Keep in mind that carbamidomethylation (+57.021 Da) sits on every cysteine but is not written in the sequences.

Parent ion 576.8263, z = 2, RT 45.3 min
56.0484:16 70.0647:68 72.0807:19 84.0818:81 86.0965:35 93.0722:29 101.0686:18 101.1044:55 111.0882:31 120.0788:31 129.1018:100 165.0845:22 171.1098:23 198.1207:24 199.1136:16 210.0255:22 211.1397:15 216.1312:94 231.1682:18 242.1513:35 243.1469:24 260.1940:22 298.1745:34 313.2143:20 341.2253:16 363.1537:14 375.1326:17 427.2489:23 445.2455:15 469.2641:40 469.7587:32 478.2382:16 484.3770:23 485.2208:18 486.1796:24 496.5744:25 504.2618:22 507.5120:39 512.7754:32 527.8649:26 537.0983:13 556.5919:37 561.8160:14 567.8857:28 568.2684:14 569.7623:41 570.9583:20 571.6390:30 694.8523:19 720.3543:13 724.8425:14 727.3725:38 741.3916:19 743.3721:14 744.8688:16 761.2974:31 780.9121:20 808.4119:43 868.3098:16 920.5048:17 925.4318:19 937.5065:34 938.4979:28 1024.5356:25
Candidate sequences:
1. KSPLFSQFAK - fairly high, 90%
Mods: none
Formula: C55H85N13O14
Theoretical neutral mass: 1151.6339 Da
Backbone bonds with an ion: 3 of 9
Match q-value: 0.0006
Order taken from the database: P3-L4, F5-K10
Labelled peaks:
56.0484 16 ?
70.0647 68 immonium P
72.0807 19 ?
84.0818 81 ?
86.0965 35 immonium L/I
93.0722 29 ?
101.0686 18 immonium Q
101.1044 55 ?
111.0882 31 ?
120.0788 31 immonium F
129.1018 100 y1-H2O+
165.0845 22 ?
171.1098 23 ?
198.1207 24 b2-H2O+
199.1136 16 ?
210.0255 22 ?
211.1397 15 ?
216.1312 94 b2+
231.1682 18 ?
242.1513 35 ?
243.1469 24 ?
260.1940 22 ?
298.1745 34 internal-SPL
313.2143 20 ?
341.2253 16 ?
363.1537 14 ?
375.1326 17 ?
427.2489 23 ?
445.2455 15 ?
469.2641 40 y8++
469.7587 32 ?
478.2382 16 ?
484.3770 23 ?
485.2208 18 ?
486.1796 24 ?
496.5744 25 ?
504.2618 22 y9-NH3++
507.5120 39 ?
512.7754 32 y9++
527.8649 26 ?
537.0983 13 ?
556.5919 37 ?
561.8160 14 ?
567.8857 28 ?
568.2684 14 ?
569.7623 41 ?
570.9583 20 ?
571.6390 30 ?
694.8523 19 ?
720.3543 13 ?
724.8425 14 ?
727.3725 38 y6+
741.3916 19 ?
743.3721 14 ?
744.8688 16 ?
761.2974 31 ?
780.9121 20 ?
808.4119 43 ?
868.3098 16 ?
920.5048 17 ?
925.4318 19 ?
937.5065 34 y8+
938.4979 28 ?
1024.5356 25 y9+

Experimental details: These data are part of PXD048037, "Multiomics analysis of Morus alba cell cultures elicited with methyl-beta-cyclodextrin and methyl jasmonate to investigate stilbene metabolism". Species: Morus alba. Morus alba cell suspension cultures were elicited with methyl-beta-cyclodextrin plus methyl jasmonate to study stilbene biosynthesis. Elicited and control cultures were sampled over a time course, and label-free proteomics was run at 24, 48 and 72 hours alongside RNA-seq used to reannotate the genome. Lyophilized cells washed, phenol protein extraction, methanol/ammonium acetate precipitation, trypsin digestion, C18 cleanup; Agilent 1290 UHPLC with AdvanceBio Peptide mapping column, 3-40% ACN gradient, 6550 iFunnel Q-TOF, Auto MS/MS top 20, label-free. The sample: material: suspension culture cells; extract: total protein, phenol extraction, tryptic digest; time: 24 h. Digestion was done with trypsin. MS instrument: 6550 iFunnel Q-TOF LC/MS | fragmentation: CID.